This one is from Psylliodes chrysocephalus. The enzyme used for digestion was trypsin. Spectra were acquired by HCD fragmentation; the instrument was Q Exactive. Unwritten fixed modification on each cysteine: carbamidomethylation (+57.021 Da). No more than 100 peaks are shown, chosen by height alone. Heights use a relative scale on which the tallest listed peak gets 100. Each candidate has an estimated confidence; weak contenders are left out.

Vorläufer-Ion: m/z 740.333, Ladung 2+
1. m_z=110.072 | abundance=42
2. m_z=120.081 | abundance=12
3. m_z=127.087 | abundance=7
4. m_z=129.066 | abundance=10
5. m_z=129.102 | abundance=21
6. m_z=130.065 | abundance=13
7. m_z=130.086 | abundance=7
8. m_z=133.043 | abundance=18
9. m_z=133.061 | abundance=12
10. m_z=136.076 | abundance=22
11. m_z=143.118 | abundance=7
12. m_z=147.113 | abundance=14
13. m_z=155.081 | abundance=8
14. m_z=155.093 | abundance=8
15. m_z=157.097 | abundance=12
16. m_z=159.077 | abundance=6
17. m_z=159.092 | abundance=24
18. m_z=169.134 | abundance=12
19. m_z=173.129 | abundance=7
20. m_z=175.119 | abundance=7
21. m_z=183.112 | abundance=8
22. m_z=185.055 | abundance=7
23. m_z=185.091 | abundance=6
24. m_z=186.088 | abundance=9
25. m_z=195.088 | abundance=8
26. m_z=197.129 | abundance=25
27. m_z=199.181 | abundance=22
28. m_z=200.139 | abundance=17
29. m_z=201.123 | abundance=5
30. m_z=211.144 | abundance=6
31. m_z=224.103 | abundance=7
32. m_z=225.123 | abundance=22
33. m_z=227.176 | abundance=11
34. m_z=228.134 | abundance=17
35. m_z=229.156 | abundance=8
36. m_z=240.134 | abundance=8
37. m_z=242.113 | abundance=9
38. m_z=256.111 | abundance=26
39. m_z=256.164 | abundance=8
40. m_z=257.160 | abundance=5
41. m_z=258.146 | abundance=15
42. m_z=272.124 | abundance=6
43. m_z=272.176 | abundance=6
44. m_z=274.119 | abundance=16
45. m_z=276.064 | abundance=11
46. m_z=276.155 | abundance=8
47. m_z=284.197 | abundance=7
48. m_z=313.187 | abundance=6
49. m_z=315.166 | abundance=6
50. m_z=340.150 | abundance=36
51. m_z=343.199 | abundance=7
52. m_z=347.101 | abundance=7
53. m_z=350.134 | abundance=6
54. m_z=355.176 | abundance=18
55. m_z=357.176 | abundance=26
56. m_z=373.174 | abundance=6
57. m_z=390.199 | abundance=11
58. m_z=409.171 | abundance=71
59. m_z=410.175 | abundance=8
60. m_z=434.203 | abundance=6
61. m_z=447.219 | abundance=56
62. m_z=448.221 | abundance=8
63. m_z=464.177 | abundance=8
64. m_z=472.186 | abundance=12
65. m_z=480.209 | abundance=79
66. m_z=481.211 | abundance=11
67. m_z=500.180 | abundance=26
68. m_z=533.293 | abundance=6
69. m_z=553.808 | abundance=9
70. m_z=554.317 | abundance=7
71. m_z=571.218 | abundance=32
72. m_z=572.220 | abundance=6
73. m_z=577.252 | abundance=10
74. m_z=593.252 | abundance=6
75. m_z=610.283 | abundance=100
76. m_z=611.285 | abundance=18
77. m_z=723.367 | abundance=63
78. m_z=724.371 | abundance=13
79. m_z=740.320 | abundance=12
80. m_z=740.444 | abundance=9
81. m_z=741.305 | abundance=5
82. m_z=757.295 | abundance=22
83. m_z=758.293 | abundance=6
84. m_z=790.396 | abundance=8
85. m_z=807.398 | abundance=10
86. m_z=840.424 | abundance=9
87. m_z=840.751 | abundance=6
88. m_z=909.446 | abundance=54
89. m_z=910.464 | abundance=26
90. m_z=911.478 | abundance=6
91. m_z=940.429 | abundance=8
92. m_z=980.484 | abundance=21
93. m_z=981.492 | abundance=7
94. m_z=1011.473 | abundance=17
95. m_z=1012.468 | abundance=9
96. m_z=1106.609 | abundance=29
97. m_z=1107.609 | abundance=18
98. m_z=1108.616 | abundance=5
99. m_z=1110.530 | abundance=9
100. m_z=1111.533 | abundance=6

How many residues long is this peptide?
Residues: 12.

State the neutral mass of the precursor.
Mass (neutral) 1478.651 Da, computed as (m/z − 1.00728) × 2.

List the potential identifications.
#1 [Gln->pyro-Glu]-QIDCAWIYGNEK | 0.99

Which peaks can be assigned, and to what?
147.113: y1, 276.155: y2, 390.199: y3, 447.219: y4, 610.283: y5, 723.367: y6, 909.446: y7, 980.484: y8, 225.123: b2, 340.150: b3, 500.180: b4, 571.218: b5, 757.295: b6, 129.102: y1-H2O, 130.086: y1-NH3, 258.146: y2-H2O, 373.174: y3-NH3, 593.252: y5-NH3, 197.129: a2, 472.186: a4, 347.101: int DCA, 448.221: int IYGN, 464.177: int YGNE, 133.043: Imm-C(cam), 136.076: Imm-Y, 159.092: Imm-W, 572.220: b5 isotope, 611.285: y5 isotope, 724.371: y6 isotope, 758.293: b6 isotope, 981.492: y8 isotope

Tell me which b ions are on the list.
b2, b3, b4, b5 and b6.

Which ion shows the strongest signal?
What appears at m/z 610.283 is y5, namely the last 5 residues (YGNEK), charge 1+.

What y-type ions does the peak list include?
y1, y2, y3, y4, y5, y6, y7 and y8.